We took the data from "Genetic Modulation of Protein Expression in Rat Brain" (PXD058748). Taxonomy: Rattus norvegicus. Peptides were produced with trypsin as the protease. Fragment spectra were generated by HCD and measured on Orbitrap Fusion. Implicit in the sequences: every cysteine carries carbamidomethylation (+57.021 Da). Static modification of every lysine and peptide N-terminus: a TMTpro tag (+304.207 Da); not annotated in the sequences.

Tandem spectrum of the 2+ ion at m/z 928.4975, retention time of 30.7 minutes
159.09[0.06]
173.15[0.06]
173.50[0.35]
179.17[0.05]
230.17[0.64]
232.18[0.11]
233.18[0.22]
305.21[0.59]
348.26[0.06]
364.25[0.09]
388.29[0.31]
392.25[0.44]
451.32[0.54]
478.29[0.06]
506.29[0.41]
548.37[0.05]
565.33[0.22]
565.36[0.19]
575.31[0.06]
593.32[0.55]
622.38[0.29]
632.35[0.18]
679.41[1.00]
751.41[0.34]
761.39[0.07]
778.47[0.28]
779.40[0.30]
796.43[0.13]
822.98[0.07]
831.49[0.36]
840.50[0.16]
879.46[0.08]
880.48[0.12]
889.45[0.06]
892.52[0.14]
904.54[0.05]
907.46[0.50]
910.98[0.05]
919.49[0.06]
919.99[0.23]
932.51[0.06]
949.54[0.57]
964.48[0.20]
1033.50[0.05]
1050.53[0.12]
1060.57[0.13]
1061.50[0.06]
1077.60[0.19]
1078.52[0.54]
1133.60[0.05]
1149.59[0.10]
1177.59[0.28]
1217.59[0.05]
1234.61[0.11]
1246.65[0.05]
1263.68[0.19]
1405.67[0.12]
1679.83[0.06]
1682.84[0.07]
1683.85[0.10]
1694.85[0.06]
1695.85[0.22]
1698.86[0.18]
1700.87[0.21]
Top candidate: SNSWQGNVGGNK
Confidence: 99%
Modified residues: only the fixed ones | Intensity explained: 71% | Backbone bonds with an ion: 11 of 11 | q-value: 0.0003 | Neutral mass: 1854.980 Da | Order not fixed by the main ion series: none
Identified fragments:
y4 679.41
intact tag 305.21
y7 949.54
b3 593.32
b7 1078.52
y1 451.32
b5 907.46
b1 392.25
b2 506.29
a4 751.41
b4 779.40
y3 622.38
y5 778.47
b8 1177.59
precursor-NH3^2+ 919.99
a3 565.33
b6 964.48
y9 1263.68
y2 565.36
y8 1077.60
y9^2+ 632.35
y6 892.52
y8-NH3 1060.57
a7 1050.53
b11 1405.67
b9 1234.61
a8 1149.59
a1 364.25
a5 879.46
b4-H2O 761.39
y7-NH3 932.51
b3-H2O 575.31
b5-H2O 889.45
immonium W 159.09
a2 478.29
precursor-H2O^2+ 919.49
b7-NH3 1061.50
b9-NH3 1217.59
y9-NH3 1246.65